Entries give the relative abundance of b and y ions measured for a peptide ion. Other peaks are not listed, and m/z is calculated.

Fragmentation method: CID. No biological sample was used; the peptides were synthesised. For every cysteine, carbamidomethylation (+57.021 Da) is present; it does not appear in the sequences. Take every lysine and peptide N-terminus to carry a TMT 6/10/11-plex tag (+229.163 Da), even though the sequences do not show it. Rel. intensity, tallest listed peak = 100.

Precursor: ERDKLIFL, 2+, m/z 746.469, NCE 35
359.213[3] [b1] 494.303[7] [b4(2+)] 515.314[6] [b2]
550.845[30] [b5(2+)] 567.366[26] [y7(2+)] 607.387[80] [b6(2+)]
630.341[54] [b3] 680.921[100] [b7(2+)] 862.596[56] [y5]
977.623[6] [y6] 1100.683[4] [b5] 1133.724[3] [y7]
1213.767[5] [b6]

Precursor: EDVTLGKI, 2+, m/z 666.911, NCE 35
359.213[16] [b1] 474.240[100] [b2] 487.808[1] [y7(2+)]
489.360[7] [y2] 546.381[37] [y3] 573.308[26] [b3]
601.363[75] [b7(2+)] 659.465[18] [y4] 674.356[10] [b4]
760.513[40] [y5] 787.440[17] [b5] 844.461[8] [b6]
859.581[64] [y6] 974.608[21] [y7]

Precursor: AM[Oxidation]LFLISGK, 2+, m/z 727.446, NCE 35
301.207[21] [b1] 376.276[19] [y1] 433.297[39] [y2]
447.287[2] [y6(2+)] 448.243[14] [b2] 520.329[100] [y3]
561.327[17] [b3] 633.413[62] [y4] 708.395[33] [b4]
746.497[46] [y5] 821.479[36] [b5] 893.566[42] [y6]
934.563[41] [b6] 1006.650[20] [y7] 1021.595[18] [b7]
1078.617[4] [b8] 1153.685[10] [y8]

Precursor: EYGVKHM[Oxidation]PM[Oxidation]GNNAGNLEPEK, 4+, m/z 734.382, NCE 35
301.689[7] [y3(2+)] 376.276[2] [y1] 505.318[2] [y2]
602.371[34] [y3] 640.655[2] [b13(3+)] 660.363[3] [b7(2+)]
697.677[11] [b15(3+)] 778.385[100] [b17(3+)] 1046.011[2] [b15(2+)]
1102.553[3] [b16(2+)] 1167.075[14] [b17(2+)]